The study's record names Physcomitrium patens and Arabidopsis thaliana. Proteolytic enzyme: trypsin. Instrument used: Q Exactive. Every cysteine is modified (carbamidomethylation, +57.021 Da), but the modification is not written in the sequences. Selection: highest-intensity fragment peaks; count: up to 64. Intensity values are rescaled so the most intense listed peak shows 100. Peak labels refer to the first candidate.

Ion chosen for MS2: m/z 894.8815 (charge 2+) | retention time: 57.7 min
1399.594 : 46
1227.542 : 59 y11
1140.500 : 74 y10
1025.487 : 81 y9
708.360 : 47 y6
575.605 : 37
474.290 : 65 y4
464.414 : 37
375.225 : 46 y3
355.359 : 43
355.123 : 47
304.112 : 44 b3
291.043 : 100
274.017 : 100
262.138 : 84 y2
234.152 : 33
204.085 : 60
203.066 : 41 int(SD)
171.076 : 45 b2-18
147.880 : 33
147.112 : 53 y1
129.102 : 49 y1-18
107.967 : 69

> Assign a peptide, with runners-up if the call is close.
TSDSNGSDGPYSM(ox)VLDK
ID confidence: 99%

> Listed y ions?
y1, y2, y3, y4, y6, y9, y10 and y11.

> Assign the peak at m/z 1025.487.
m/z 1025.487 is labelled y9, which refers to the last 9 residues (GPYSMVLDK), charge 1+.

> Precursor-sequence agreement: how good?
Theoretical m/z = 894.8833, thus error = -2.0 ppm.

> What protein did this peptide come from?
EP1-like glycoprotein 2 (At1g78830, Q9ZVA2, Arabidopsis thaliana), residues 187 to 203; it is shared, with other genes numbering 1.